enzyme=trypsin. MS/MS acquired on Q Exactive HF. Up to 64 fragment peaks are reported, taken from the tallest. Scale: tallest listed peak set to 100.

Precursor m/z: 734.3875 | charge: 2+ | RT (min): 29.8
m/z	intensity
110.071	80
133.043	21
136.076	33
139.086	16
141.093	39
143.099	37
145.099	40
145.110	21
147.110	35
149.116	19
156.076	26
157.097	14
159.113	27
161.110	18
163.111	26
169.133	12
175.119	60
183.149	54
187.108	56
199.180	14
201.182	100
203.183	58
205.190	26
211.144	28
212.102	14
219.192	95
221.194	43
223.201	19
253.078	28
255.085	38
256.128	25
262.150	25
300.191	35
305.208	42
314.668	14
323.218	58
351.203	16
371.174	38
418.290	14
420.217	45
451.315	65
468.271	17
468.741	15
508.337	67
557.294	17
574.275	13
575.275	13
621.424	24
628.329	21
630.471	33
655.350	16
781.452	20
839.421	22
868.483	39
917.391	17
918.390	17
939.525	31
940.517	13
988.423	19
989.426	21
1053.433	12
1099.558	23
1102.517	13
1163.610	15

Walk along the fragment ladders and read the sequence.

The neutral mass calculated from the precursor m/z 734.3875 and charge 2+ is 1466.760 Da.

The y ladder begins at 19.018 (water plus a proton) and is read from the C-terminus:
y1 451.315: +432.297 = K(+304.21)
y2 508.337: +57.022 = G
y3 621.424: +113.087 = L/I
y4 781.452: +160.028 = C(+57.02)
y5 868.483: +87.031 = S
y6 939.525: +71.042 = A
y7 1099.558: +160.033 = C(+57.02)
Delta mass, final y ion to intact peptide (MH+): 368.21 = an unassigned stretch

Together the steps give [368.21 Da]C(+57.02)ASC(+57.02)LGK(+304.21), with each open stretch written as its mass. Each L may be isoleucine.

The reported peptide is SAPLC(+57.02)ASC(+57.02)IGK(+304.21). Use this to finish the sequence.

368.21 = SAPL (calculated 368.206)
The peptide's calculated mass is 1466.753 Da.

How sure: 0.99
Ion assignments: 451.315 = y1, 508.337 = y2, 621.424 = y3, 781.452 = y4, 868.483 = y5, 939.525 = y6, 1099.558 = y7, 655.350 = y9 2+, 256.128 = b3, 351.203 = b4-H2O, 133.043 = imm C(cam)